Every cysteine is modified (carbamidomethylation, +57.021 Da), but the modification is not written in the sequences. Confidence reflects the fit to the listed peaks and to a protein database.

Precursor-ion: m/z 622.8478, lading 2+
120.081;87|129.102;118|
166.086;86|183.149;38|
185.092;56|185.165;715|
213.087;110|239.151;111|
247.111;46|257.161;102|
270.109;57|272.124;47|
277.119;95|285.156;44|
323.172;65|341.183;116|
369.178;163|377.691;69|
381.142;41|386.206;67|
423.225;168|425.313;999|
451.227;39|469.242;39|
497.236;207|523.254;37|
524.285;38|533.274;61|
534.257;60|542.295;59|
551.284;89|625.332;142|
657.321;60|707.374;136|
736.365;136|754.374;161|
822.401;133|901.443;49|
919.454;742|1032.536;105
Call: VLLPDGVQKEF
Est. probability: 99%
PTMs: none; Molecular formula: C58H93N13O17; Calculated mass: 1243.6812 Da; Intensity explained: 63%; Cleavages seen: 7 of 10; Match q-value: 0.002; Protein match: Moesin/ezrin/radixin homolog 1 (frm-1, G5EEG8); Measured neutral mass: 1243.681 Da
Ion assignments:
120.081;87 (immonium F)|129.102;118 (unassigned)|
166.086;86 (y1)|183.149;38 (unassigned)|
185.092;56 (PD-CO internal)|185.165;715 (a2)|
213.087;110 (PD internal)|239.151;111 (unassigned)|
247.111;46 (unassigned)|257.161;102 (QK internal)|
270.109;57 (PDG internal)|272.124;47 (DGV internal)|
277.119;95 (y2-H2O)|285.156;44 (GVQ internal)|
323.172;65 (unassigned)|341.183;116 (unassigned)|
369.178;163 (PDGV internal)|377.691;69 (unassigned)|
381.142;41 (unassigned)|386.206;67 (QKE internal)|
423.225;168 (y3)|425.313;999 (unassigned)|
451.227;39 (y8-H2O²⁺)|469.242;39 (unassigned)|
497.236;207 (PDGVQ internal)|523.254;37 (unassigned)|
524.285;38 (unassigned)|533.274;61 (y4-H2O)|
534.257;60 (y4-NH3)|542.295;59 (unassigned)|
551.284;89 (y4)|625.332;142 (PDGVQK internal)|
657.321;60 (unassigned)|707.374;136 (y6)|
736.365;136 (unassigned)|754.374;161 (unassigned)|
822.401;133 (y7)|901.443;49 (y8-H2O)|
919.454;742 (y8)|1032.536;105 (y9)

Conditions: This sample is of Caenorhabditis elegans origin. Recorded for this sample: strain: syp-4::ha(ie29); gfp::cosa-1(meIs8); genotype: HA-tagged SYP-4, GFP-tagged COSA-1; material: meiotic nuclei from germline; time: young adult (48 hours after L1); medium: peptone-enriched nematode growth medium with E. coli OP50; treatment: bait: anti-HA antibody (SYP-4::HA); extract: anti-HA immunoprecipitation, in-gel digestion. The proteins were cleaved with chymotrypsin.